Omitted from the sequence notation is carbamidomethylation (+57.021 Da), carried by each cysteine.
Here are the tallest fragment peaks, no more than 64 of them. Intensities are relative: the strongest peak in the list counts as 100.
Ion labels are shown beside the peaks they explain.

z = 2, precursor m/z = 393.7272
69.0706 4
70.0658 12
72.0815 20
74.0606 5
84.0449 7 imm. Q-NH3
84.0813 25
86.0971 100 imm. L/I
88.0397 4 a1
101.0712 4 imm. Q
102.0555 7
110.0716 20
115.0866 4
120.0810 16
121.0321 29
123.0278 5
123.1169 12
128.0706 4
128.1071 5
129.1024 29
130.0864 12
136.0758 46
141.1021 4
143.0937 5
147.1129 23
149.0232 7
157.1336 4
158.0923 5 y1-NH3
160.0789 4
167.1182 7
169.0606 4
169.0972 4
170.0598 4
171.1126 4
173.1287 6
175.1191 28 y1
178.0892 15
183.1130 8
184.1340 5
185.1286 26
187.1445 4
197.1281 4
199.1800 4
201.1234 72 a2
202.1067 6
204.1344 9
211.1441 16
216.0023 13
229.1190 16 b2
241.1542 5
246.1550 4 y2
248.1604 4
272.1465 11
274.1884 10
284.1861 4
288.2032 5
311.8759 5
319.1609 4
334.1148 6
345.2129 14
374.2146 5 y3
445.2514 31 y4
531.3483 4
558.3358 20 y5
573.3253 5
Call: DLIAQAR
How sure: very low
Competing matches: [Delta:H(2)C(2)]-TTGINVR (very low); VEIAQAR (very low)
Different peptides fit this precursor.
Neutral mass: 785.440 Da

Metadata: In terms of species, the sample is from Mus musculus. Sample conditions: strain: C57BL/6; material: jejunum enterocytes. The digesting enzyme was trypsin. Fragmentation type: HCD.